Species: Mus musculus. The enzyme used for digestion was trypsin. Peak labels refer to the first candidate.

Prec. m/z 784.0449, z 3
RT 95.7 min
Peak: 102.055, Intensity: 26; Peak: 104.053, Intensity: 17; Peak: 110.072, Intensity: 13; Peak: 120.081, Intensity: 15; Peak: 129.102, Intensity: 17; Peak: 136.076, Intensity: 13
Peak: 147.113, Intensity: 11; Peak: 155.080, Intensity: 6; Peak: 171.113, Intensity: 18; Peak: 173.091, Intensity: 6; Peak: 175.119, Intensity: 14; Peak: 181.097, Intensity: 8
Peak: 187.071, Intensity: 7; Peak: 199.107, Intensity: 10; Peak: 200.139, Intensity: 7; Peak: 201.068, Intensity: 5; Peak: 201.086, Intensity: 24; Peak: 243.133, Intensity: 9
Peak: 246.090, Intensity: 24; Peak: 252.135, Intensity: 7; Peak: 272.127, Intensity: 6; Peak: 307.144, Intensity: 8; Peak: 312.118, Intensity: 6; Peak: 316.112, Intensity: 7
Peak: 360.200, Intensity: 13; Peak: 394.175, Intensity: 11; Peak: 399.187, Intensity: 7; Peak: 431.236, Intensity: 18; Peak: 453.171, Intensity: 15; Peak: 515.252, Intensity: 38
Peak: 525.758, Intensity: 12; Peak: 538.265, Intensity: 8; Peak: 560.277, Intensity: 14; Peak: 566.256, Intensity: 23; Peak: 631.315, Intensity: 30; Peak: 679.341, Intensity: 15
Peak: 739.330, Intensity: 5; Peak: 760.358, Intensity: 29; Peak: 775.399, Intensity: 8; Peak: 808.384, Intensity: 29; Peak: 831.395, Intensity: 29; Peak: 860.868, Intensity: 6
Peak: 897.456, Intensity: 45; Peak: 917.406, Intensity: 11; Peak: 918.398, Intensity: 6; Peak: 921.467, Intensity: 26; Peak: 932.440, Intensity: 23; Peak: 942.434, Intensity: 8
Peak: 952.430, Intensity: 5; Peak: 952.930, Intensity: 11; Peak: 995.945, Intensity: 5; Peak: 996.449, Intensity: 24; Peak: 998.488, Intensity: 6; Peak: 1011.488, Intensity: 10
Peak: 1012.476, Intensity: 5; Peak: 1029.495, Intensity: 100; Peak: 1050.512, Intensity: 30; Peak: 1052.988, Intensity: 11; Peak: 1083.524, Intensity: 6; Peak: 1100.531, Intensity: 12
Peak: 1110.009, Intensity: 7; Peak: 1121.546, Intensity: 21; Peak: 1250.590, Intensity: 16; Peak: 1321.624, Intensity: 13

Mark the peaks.
Imm-E 102.055, Imm-H 110.072, int(TA-H2O) 155.080, int(PT-CO) 171.113, int(TA) 173.091, y(1) 175.119, int(PT-H2O) 181.097, b(2) 187.071, int(PT) 199.107, int(EA) 201.086, int(LE) 243.133, y(6)-NH3^2+ 272.127, b(3) 316.112, y(4) 360.200, int(EAPT) 399.187, y(5) 431.236, b(4) 453.171, y(11)^2+ 515.252, b(9)^2+ 525.758, a(5) 538.265, y(6) 560.277, b(5) 566.256, y(7) 631.315, b(6) 679.341, y(8) 760.358, b(7) 808.384, y(9) 831.395, b(8) 921.467, y(10) 932.440, y(11)-H2O 1011.488, y(11)-NH3 1012.476, y(11) 1029.495, b(9) 1050.512, y(12) 1100.531, b(10) 1121.546, b(11) 1250.590, b(12) 1321.624

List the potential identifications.
ADEHILELEAEAPTAEAEAGAGR, probability 0.99

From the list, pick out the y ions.
y1, y4, y5, y6, y7, y8, y9, y10, y11 and y12.

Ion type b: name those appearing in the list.
b2, b3, b4, b5, b6, b7, b8, b9, b10, b11 and b12.

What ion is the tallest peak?
m/z 1029.495 is y(11): the last 11 residues (PTAEAEAGAGR), charge 1+.